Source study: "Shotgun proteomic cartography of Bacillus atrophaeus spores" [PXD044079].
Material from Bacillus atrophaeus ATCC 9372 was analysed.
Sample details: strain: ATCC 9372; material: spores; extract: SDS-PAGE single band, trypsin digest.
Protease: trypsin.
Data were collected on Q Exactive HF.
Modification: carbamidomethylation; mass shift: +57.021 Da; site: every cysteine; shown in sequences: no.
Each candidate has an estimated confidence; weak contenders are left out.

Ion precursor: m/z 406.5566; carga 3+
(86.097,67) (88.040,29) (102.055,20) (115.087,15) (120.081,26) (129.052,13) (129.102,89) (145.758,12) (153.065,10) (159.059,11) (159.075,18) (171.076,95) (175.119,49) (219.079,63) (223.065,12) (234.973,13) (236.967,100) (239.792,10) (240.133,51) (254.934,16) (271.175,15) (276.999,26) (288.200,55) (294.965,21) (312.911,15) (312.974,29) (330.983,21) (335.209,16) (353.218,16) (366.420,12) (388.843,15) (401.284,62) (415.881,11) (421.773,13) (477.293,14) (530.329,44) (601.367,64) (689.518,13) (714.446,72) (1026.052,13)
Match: DMEKLAEILR
Match confidence: 99%
Mods: none | Theoretical neutral mass: 1216.6486 Da | Error: -0.5 ppm | Explained intensity: 45% | Species: Bacillus atrophaeus
Explained peaks:
  86.10 imm(L/I)
  88.04 a_1
  102.06 imm(E)
  175.12 y_1
  219.08 a_2
  271.18 y_2-NH3
  288.20 y_2
  401.28 y_3
  421.77 y_7++
  477.29 y_8-H2O++
  530.33 y_4
  601.37 y_5
  714.45 y_6